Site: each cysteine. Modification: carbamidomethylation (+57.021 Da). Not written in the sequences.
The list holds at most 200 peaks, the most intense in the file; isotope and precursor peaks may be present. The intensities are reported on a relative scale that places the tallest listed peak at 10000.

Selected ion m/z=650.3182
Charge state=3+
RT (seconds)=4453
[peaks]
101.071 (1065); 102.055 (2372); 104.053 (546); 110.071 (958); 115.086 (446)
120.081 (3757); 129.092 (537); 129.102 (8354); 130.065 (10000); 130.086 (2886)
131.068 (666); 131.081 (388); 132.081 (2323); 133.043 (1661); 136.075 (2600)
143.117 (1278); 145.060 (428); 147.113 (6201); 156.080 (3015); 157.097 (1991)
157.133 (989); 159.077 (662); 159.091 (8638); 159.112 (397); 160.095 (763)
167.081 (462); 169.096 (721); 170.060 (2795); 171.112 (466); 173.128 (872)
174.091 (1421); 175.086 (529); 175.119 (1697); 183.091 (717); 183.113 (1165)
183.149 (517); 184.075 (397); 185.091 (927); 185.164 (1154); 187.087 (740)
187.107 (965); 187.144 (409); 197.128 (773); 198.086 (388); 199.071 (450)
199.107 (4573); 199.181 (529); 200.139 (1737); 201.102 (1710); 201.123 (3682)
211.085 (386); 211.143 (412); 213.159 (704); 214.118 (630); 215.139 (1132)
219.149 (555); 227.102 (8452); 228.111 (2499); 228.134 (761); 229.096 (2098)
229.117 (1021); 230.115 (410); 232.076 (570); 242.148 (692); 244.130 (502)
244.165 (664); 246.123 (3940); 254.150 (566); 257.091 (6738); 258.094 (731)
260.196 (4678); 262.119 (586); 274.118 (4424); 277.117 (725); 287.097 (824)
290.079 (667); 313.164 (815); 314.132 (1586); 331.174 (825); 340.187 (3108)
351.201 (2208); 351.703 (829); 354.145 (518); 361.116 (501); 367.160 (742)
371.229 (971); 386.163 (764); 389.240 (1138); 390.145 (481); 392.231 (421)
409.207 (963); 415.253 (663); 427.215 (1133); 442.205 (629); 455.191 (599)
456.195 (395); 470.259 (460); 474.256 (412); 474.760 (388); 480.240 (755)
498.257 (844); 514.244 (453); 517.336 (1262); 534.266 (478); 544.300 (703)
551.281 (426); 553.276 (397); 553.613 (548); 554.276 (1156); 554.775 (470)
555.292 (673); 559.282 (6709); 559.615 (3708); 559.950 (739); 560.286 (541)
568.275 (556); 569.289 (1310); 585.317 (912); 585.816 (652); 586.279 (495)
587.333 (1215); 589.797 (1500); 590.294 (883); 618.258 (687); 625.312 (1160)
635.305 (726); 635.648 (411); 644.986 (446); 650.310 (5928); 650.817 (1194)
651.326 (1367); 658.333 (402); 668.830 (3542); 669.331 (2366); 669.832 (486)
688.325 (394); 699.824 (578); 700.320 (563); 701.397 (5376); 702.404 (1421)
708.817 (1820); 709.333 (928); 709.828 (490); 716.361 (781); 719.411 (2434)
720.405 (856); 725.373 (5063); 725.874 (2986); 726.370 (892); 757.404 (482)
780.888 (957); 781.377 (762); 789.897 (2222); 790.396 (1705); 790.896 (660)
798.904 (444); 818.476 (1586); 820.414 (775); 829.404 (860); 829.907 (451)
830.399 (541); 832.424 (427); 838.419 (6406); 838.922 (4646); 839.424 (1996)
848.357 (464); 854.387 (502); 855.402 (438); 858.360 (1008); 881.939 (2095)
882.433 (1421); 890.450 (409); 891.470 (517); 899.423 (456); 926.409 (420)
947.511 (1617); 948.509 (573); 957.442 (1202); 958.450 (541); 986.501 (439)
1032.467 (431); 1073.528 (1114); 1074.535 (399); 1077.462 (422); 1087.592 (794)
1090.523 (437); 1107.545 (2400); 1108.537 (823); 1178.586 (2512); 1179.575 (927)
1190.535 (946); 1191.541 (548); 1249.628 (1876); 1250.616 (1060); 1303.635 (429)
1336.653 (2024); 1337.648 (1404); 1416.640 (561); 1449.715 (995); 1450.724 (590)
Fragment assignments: 147.113 -> y1 +K; 260.196 -> y2 +I; 389.240 -> y3 +E; 517.336 -> y4 +K; 719.411 -> y5 +W[Oxidation]; 818.476 -> y6 +V; 947.511 -> y7 +E; 474.256 -> y7²⁺; 1107.545 -> y8 +C; 554.276 -> y8²⁺; 1178.586 -> y9 +A; 589.797 -> y9²⁺; 1249.628 -> y10 +A; 625.312 -> y10²⁺; 1336.653 -> y11 +S; 668.830 -> y11²⁺; 1449.715 -> y12 +L; 725.373 -> y12²⁺; 789.897 -> y13²⁺ +E; 838.419 -> y14²⁺ +P; 559.282 -> y14³⁺; 881.939 -> y15²⁺ +S; 274.118 -> b2 +WS; 129.102 -> y1-H2O; 130.086 -> y1-NH3; 371.229 -> y3-H2O; 701.397 -> y5-H2O; 351.201 -> y5-H2O²⁺; 1090.523 -> y8-NH3; 716.361 -> y12-H2O²⁺; 780.888 -> y13-H2O²⁺; 781.377 -> y13-NH3²⁺; 829.404 -> y14-H2O²⁺; 246.123 -> a2; 230.115 -> internal-SAA; 314.132 -> internal-SPE; 340.187 -> internal-PEL; 361.116 -> internal-ACE; 390.145 -> internal-SAAC; 427.215 -> internal-SPEL; 498.257 -> internal-PELSA; 569.289 -> internal-PELSAA; 102.055 -> imm. E; 133.043 -> imm. C(cam); 159.091 -> imm. W; 160.095 -> imm. W M+1; 351.703 -> y5-H2O²⁺ M+1; 474.760 -> y7²⁺ M+1; 554.775 -> y8²⁺ M+1; 559.615 -> y14³⁺ M+1; 559.950 -> y14³⁺ M+2; 560.286 -> y14³⁺ M+3; 590.294 -> y9²⁺ M+1; 669.331 -> y11²⁺ M+1; 669.832 -> y11²⁺ M+2; 702.404 -> y5-H2O M+1; 725.874 -> y12²⁺ M+1; 726.370 -> y12²⁺ M+2; 790.396 -> y13²⁺ M+1; 790.896 -> y13²⁺ M+2; 829.907 -> y14-H2O²⁺ M+1; 838.922 -> y14²⁺ M+1; 839.424 -> y14²⁺ M+2; 882.433 -> y15²⁺ M+1; 948.509 -> y7 M+1; 1337.648 -> y11 M+1; 1450.724 -> y12 M+1
Suggested sequence: WSPELSAACEVW[Oxidation]KEIK 0.90
Modifications: oxidation on W12
Theoretical neutral mass: 1947.9400 Da
Precursor error: -3.7 ppm
Matched intensity: 50%
Cleavages seen: 15 of 15
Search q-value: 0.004
Neutral mass: 1947.933 Da

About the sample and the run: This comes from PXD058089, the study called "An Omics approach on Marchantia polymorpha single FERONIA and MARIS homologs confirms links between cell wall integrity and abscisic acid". Sample: Marchantia polymorpha. Conditions of this sample: run type: fraction series; material: thallus with rhizoids; pooled conditions: Tak-1, Tak-2, Mpfer-1, Mpmri-1; extract: strong cation exchange fractionation; fraction: SCX fraction 7. Proteins were subjected to digestion with trypsin. The measurements used Q Exactive Plus as the mass spectrometer and HCD for fragmentation.